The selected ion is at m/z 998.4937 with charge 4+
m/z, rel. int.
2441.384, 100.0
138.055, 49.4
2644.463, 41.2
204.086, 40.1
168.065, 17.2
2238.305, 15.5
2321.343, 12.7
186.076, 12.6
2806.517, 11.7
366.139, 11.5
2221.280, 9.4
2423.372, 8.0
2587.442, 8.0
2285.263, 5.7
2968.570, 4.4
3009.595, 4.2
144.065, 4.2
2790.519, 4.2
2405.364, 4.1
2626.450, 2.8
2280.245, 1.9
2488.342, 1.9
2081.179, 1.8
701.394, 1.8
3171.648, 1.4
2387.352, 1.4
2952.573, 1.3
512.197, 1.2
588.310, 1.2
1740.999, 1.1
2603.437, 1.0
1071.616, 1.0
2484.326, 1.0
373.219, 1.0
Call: [+304.2071]-GK[+304.2071]ANSTGTLVITNPTR, glycosylated (about 1753 Da of glycan, composition uncertain) [90%]
Precursor neutral mass: 3989.946 Da
Matched peaks: ox HexNAc fragment 138.055, ox HexNAc fragment 144.065, ox HexNAc-2H2O 168.065, ox HexNAc-H2O 186.076, ox HexNAc 204.086, ox HexHexNAc 366.139, y3 373.219, ox HexHexNAcFuc 512.197, y5 588.310, y6 701.394, y10 1071.616, Y0 2238.305, Y1 2441.384, Y1+Fuc 2587.442, Y2 2644.463, Y2+Fuc 2790.519, Y3 2806.517, Y4 2968.570

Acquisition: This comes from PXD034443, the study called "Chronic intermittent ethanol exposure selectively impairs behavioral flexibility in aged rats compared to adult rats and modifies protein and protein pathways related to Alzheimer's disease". This one is from Rattus norvegicus. Protease for the digest: trypsin. The instrument used was Q Exactive HF.